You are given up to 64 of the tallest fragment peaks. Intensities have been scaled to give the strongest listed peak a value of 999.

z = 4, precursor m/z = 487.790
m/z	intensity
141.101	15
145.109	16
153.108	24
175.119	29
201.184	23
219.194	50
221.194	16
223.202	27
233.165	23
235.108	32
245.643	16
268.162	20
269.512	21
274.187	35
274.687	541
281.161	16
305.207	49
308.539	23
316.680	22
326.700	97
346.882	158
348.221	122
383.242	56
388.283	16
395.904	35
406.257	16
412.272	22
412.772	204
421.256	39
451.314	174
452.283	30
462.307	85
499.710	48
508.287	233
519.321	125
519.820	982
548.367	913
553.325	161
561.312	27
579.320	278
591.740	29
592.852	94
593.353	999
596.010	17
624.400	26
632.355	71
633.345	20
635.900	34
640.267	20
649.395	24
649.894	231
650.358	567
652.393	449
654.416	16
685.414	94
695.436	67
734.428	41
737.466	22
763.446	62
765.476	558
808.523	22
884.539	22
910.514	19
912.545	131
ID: [+304.2054]-SK[+304.2054]VDFIAASFVR (prob. 99%)
PTMs: an iTRAQ 8-plex tag on the N-terminus and an iTRAQ 8-plex tag on K2
Chemical formula: C76[13C]14H146N22[15N]2O23
From protein: Pyruvate kinase (PK4a, B7FZG0)
Position in protein: 216-227
Measured neutral mass: 1947.131 Da
Annotation: y1+ = 175.119, y2+ = 274.187, y3+ = 421.256, y4+ = 508.287, y5+ = 579.320, y6+ = 650.358, y7+ = 763.446, y8+ = 910.514, b2++ = 412.772, b3++ = 462.307, b4++ = 519.820, b5++ = 593.353, b6++ = 649.894, b7++ = 685.414, y4-H2O++ = 245.643, y5-H2O+ = 561.312, y5-H2O++ = 281.161, y6-H2O+ = 632.355, y6-NH3+ = 633.345, y6-H2O++ = 316.680, internal SF = 235.108

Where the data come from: Organism(s): Phaeodactylum tricornutum. Recorded for this sample: material: cells. The protease used was trypsin. Note that the instrument was LTQ Orbitrap Velos.